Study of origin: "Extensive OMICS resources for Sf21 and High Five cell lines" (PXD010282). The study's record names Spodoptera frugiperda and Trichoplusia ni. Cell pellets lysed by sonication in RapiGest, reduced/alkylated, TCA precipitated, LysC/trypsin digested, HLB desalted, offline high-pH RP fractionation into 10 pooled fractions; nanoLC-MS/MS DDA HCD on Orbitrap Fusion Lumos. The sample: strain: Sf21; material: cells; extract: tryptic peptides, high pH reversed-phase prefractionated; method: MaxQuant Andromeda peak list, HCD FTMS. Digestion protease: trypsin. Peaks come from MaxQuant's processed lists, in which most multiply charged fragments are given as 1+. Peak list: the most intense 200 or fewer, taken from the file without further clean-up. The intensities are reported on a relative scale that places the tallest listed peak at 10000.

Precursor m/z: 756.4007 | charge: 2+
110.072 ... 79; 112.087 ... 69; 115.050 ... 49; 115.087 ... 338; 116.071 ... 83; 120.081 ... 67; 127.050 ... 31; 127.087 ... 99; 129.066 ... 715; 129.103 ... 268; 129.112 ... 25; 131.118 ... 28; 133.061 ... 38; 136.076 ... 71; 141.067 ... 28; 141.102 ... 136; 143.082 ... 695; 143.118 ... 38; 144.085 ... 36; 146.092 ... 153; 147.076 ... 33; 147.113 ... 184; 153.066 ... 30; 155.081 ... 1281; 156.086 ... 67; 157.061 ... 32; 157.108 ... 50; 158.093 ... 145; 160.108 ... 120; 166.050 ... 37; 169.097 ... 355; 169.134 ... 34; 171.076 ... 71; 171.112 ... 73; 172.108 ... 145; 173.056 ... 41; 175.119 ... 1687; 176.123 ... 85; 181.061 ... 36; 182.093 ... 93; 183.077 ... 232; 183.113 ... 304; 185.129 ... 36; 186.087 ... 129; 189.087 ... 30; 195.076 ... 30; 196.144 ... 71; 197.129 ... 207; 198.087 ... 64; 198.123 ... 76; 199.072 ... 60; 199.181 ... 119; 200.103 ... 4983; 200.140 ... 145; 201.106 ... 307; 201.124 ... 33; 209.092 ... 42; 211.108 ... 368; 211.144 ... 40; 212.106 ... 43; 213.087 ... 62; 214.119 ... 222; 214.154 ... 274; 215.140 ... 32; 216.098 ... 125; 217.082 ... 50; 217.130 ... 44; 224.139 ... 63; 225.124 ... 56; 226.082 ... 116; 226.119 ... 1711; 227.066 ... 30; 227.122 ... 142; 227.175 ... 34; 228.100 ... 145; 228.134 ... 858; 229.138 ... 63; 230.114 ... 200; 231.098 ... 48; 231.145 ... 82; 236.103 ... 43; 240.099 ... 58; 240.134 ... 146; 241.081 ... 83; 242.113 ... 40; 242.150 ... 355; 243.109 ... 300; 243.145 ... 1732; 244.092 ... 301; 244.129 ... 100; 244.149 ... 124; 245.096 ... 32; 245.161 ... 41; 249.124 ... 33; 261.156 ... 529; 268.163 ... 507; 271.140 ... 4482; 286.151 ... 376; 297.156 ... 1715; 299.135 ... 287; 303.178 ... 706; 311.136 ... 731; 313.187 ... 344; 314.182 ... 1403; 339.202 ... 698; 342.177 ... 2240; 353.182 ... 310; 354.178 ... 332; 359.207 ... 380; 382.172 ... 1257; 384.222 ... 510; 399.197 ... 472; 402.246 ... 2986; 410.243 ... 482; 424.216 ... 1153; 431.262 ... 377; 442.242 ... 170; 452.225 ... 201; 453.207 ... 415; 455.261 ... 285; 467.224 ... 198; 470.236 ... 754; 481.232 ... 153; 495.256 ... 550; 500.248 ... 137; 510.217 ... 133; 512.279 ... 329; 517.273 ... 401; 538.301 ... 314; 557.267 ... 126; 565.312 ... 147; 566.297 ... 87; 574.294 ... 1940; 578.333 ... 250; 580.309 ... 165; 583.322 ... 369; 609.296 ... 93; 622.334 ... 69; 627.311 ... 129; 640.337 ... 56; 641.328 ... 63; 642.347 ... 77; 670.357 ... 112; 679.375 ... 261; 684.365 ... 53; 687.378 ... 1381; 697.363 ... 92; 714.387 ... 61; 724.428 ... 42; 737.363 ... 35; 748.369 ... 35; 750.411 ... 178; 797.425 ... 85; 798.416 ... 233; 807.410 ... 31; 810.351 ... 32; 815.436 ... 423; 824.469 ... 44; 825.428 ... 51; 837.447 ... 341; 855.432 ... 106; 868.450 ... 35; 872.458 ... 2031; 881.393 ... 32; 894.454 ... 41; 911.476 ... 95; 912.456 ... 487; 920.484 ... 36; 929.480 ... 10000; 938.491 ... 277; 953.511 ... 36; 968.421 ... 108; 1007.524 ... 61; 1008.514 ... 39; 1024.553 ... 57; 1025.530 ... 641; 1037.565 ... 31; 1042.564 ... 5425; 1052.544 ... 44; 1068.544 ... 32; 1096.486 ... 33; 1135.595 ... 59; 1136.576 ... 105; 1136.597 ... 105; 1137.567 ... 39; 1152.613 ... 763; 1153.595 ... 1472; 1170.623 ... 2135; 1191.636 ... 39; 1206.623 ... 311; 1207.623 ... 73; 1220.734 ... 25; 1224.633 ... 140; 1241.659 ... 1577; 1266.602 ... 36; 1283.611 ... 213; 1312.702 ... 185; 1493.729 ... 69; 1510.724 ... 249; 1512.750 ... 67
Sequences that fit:
- AGAAAQLGGQLGDVQR [high, 99%]
Chemical formula: C62H106N22O22
Calculated mass: 1510.7852 Da
Precursor mass error: +1.1 ppm
Backbone bonds with an ion: 14 of 15
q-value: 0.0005
Protein: SFRICE_008326 (LOC118262887, A0A2H1V148)
Location: 136-151
Identified fragments: 175.119 y1, 303.178 y2, 402.246 y3, 517.273 y4, 574.294 y5, 687.378 y6, 815.436 y7, 872.458 y8, 929.480 y9, 1042.564 y10, 1170.623 y11, 1241.659 y12, 1312.702 y13, 129.066 b2, 200.103 b3, 271.140 b4, 342.177 b5, 470.236 b6, 583.322 b7, 640.337 b8, 697.363 b9, 825.428 b10, 157.108 y1-H2O, 158.093 y1-NH3, 286.151 y2-NH3, 500.248 y4-NH3, 557.267 y5-NH3, 670.357 y6-NH3, 797.425 y7-H2O, 798.416 y7-NH3, 855.432 y8-NH3, 911.476 y9-H2O, 912.456 y9-NH3, 1024.553 y10-H2O, 1025.530 y10-NH3, 1152.613 y11-H2O, 1153.595 y11-NH3, 1224.633 y12-NH3, 182.093 b3-H2O, 452.225 b6-H2O, 453.207 b6-NH3, 565.312 b7-H2O, 566.297 b7-NH3, 622.334 b8-H2O, 807.410 b10-H2O, 172.108 a3, 243.145 a4, 314.182 a5, 442.242 a6, 115.050 int GG, 115.087 int AA-CO, 143.082 int AA, 143.118 int LG-CO, 171.112 int LG, 173.056 int GD, 186.087 int GQ, 200.140 int VQ-CO, 214.119 int AAA, 214.154 int QL-CO, 228.134 int VQ, 242.150 int QL, 243.109 int GGQ, 313.187 int AQL, 384.222 int AAQL, 112.087 immonium R-NH3, 129.112 immonium R, 144.085 int AA M+1, 176.123 y1 M+1, 201.106 b3 M+1, 229.138 int VQ M+1, 244.149 a4 M+1